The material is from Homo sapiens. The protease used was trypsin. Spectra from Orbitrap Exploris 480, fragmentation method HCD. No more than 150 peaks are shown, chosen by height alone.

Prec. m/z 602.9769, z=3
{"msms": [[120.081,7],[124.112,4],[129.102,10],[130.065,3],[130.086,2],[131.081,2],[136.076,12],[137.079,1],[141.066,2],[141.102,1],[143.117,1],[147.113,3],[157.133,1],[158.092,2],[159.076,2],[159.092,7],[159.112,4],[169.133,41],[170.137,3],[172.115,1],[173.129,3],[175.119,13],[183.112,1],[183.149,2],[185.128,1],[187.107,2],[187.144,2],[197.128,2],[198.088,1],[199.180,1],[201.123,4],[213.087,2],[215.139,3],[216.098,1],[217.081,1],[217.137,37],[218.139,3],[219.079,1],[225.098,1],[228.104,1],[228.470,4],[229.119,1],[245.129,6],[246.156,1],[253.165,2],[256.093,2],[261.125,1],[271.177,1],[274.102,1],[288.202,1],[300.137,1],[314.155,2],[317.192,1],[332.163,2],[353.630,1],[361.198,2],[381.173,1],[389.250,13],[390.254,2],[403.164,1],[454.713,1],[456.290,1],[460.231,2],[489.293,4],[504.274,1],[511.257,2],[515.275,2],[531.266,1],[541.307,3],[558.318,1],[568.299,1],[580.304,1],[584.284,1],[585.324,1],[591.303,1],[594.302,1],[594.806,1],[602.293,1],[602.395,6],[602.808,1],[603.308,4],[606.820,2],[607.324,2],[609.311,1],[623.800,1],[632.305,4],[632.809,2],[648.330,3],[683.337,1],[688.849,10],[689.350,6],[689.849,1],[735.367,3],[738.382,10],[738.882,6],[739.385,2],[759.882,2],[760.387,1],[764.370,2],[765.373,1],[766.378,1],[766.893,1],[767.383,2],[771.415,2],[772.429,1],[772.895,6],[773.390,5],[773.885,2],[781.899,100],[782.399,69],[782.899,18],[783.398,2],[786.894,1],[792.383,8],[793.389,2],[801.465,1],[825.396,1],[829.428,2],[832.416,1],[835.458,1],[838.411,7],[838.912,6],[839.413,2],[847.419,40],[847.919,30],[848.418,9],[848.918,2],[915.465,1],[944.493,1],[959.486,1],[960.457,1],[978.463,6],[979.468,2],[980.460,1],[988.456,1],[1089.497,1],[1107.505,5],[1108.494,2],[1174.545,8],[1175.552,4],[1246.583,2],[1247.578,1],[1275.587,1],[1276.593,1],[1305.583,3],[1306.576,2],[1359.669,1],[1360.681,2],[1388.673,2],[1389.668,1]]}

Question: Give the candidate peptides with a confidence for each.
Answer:
- IMSVIREWGSGSDTLR | 0.99

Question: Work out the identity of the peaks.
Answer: 158.092 y1-NH3; 159.092 W immonium; 159.112 int. SV-CO; 175.119 y1; 187.107 int. SV; 187.144 int. TL-CO; 197.128 int. TL-H2O; 215.139 int. TL; 217.081 int. DT; 217.137 a2; 218.139 a2 M+1; 219.079 int. MS; 245.129 b2; 271.177 y2-NH3; 288.202 y2; 314.155 b3-H2O; 332.163 b3; 389.250 y3; 390.254 y3 M+1; 456.290 int. SVIR; 504.274 y4; 580.304 b10^2; 591.303 y5; 632.305 y11^2; 632.809 y11^2 M+1; 648.330 y6; 688.849 y12^2; 689.350 y12^2 M+1; 689.849 y12^2 M+2; 735.367 y7; 738.382 y13^2; 738.882 y13^2 M+1; 739.385 y13^2 M+2; 772.895 y14-H2O^2; 773.390 y14-H2O^2 M+1; 781.899 y14^2; 782.399 y14^2 M+1; 782.899 y14^2 M+2; 783.398 y14^2 M+3; 792.383 y8; 793.389 y8 M+1; 838.411 y15-H2O^2; 838.912 y15-H2O^2 M+1; 839.413 y15-H2O^2 M+2; 847.419 y15^2; 847.919 y15^2 M+1; 848.418 y15^2 M+2; 848.918 y15^2 M+3; 960.457 y9-H2O; 978.463 y9; 979.468 y9 M+1; 1089.497 y10-H2O; 1107.505 y10; 1246.583 y11-NH3; 1247.578 y11-NH3 M+1; 1359.669 y12-NH3

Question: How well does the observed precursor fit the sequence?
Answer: The error is -0.3 ppm, given a calculated m/z of 602.9771.

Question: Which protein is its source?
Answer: Sarcoplasmic/endoplasmic reticulum calcium ATPase 2 (ATP2A2, P16615), residues 544 to 559.

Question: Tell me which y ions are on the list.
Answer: y1, y2, y3, y4, y5, y6, y7, y8, y9, y10, y11, y12, y13, y14 and y15.

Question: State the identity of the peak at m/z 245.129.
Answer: The signal at m/z 245.129 corresponds to b2, namely the first 2 residues (IM), charge 1+.